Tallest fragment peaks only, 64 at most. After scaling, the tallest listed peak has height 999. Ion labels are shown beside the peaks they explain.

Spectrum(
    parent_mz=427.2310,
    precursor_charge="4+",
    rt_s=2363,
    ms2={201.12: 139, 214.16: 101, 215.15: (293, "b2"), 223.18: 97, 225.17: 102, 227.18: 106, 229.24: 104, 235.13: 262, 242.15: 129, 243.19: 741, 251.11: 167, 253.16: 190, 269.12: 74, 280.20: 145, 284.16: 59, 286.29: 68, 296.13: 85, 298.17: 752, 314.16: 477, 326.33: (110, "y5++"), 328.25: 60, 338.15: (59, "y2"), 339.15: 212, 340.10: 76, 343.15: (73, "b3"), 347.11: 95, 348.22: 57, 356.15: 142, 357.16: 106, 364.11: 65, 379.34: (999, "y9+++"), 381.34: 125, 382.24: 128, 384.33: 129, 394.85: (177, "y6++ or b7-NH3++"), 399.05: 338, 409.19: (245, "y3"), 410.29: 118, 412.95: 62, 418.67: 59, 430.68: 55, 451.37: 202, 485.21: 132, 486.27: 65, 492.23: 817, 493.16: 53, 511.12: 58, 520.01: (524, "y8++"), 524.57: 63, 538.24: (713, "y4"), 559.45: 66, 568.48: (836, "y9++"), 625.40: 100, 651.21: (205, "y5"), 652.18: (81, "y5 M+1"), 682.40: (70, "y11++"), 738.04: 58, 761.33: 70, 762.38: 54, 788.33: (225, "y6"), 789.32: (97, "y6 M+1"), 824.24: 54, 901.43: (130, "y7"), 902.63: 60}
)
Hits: {"TLQLDPHLHIEAYR": "confident, 99%"}
PTMs: none
Chemical formula: C77H120N22O22
Calculated mass: 1704.8948 Da
Matched intensity: 39%
Backbone bonds with an ion: 10 of 13
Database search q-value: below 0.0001
Source protein: Uncharacterized HTH-type transcriptional regulator YbfI (ybfI, O31449)
Protein positions: 7-20
Observed mass: 1704.895 Da

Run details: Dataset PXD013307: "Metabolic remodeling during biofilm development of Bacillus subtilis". Material from Bacillus subtilis subsp. subtilis NCIB 3610 = ATCC 6051 = DSM 10 was analysed. Experimental condition: strain: NCIB 3610; material: pellicle biofilm cells; time: 32 h. The enzyme used for digestion was trypsin. Note that fragmentation was by HCD. Expect fragment mass errors of up to 0.5 m/z.